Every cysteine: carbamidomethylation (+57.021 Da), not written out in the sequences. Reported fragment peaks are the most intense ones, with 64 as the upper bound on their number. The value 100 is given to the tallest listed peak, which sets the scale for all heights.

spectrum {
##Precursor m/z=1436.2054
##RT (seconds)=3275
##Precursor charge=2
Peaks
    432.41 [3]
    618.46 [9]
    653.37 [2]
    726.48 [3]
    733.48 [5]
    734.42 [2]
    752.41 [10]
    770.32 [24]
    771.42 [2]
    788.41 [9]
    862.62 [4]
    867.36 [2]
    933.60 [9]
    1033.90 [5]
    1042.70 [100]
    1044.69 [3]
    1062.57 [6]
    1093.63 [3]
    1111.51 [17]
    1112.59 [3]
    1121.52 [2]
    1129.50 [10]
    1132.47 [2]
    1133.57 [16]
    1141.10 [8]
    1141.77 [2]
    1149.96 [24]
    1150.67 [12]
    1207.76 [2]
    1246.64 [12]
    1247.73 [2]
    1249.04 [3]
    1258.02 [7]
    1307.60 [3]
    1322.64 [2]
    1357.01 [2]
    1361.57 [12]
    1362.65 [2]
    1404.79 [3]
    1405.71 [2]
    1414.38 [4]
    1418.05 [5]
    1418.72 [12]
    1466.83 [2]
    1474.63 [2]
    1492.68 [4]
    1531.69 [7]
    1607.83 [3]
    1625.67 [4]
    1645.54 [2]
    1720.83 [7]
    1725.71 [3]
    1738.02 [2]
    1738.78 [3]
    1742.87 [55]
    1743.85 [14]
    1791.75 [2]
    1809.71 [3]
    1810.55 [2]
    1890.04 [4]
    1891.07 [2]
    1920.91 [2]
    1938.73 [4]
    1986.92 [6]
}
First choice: GTVVTDGGTPPFPNGIDIAEAEDSVSAVR (confidence 0.99)
Mods: none | Formula: C123H195N33O46 | Monoisotopic mass: 2870.3934 Da | Mass error: +1.0 ppm | Explained intensity: 80% | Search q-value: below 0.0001 | Measured neutral mass: 2870.396 Da | Residues whose order the peaks leave open: G1-V3, V4-D6, G8-T9, P13-N14, S24-V25, S26-R29
Fragment matches:
432.41  y_4
618.46  y_6
733.48  y_7
862.62  y_8
933.60  y_9
1062.57  y_10
1133.57  y_11
1246.64  y_12
1361.57  y_13
1474.63  y_14
1531.69  y_15
1742.87  y_17
1890.04  y_18
1986.92  y_19
1042.70  y_20^2+
1121.52  y_22^2+
1149.96  y_23^2+
1307.60  y_26^2+
788.41  b_9
1129.50  b_12
1625.67  b_17
1738.78  b_18
1725.71  y_17-NH3
1141.10  y_23-H2O^2+
770.32  b_9-H2O
867.36  b_10-H2O
1111.51  b_12-H2O
1322.64  b_14-H2O
1492.68  b_16-H2O
1607.83  b_17-H2O
1720.83  b_18-H2O
1920.91  b_20-H2O
734.42  y_7 13C
771.42  b_9-H2O 13C
1112.59  b_12-H2O 13C
1247.73  y_12 13C
1362.65  y_13 13C
1743.85  y_17 13C
1891.07  y_18 13C

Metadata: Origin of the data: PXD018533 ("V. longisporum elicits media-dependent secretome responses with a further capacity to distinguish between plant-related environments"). The sample comes from Verticillium longisporum. Conditions of this sample: strain: Vl43; material: culture supernatant (exoproteome); medium: simulated xylem medium; time: 4 days in test medium after 4 days pre-culture. Cleaved with trypsin. Fragmentation: CID; instrument: LTQ Orbitrap Velos. Fragment tolerance: 0.5 m/z.